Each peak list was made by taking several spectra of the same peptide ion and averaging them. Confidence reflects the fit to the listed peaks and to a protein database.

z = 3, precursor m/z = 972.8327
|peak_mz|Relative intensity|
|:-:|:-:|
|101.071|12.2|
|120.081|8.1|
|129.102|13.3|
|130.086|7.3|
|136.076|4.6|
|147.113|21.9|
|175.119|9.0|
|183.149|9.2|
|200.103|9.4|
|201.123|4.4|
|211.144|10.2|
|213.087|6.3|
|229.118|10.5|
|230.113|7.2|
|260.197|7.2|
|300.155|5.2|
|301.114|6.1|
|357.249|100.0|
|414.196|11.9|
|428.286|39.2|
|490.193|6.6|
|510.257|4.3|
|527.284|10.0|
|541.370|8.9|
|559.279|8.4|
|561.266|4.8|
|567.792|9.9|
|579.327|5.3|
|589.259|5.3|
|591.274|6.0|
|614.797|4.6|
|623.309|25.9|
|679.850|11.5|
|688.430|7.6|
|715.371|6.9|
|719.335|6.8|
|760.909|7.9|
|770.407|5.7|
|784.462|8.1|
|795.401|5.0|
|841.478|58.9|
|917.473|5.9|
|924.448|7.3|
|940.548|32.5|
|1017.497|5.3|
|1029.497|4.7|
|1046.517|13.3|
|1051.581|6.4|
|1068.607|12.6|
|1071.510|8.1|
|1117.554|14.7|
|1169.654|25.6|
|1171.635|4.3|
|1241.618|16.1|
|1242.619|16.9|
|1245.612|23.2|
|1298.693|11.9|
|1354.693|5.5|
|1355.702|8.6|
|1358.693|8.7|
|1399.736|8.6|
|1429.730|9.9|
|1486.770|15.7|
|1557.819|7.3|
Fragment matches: 357.249 -> y3 | 841.478 -> y8 | 428.286 -> y4 | 940.548 -> y9 | 1169.654 -> y11 | 147.113 -> y1 | 1486.770 -> y14 | 1117.554 -> b10 | 129.102 -> y1-H2O | 1046.517 -> b9 | 1068.607 -> y10 | 101.071 -> Q immonium | 1298.693 -> y12 | 414.196 -> b4 | 229.118 -> b2 | 211.144 -> int. PL | 527.284 -> b5 | 183.149 -> int. PL-CO | 541.370 -> y5 | 1399.736 -> y13 | 559.279 -> b10 2+ | 784.462 -> y7 | 120.081 -> F immonium | 1557.819 -> y15 | 130.086 -> y1-NH3 | 230.113 -> int. TQ | 260.197 -> y2 | 1051.581 -> y10-NH3 | 301.114 -> int. DAN | 917.473 -> b8 | 770.407 -> b7 | 300.155 -> b3 | 1029.497 -> b9-NH3 | 614.797 -> b11-H2O 2+ | 201.123 -> a2 | 510.257 -> b5-NH3
Sequence: LDANLKDFEAQ(+0.98)LASTETQVGNELAPLK 0.65; or LDANLKDFEAQLASTETQ(+0.98)VGNELAPLK 0.35
The site of the modification is ambiguous.
From protein: High-affinity zinc uptake system protein ZnuA (znuA, P39172); Taxon: Escherichia coli

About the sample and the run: organism=Escherichia coli. Fragmentation by HCD.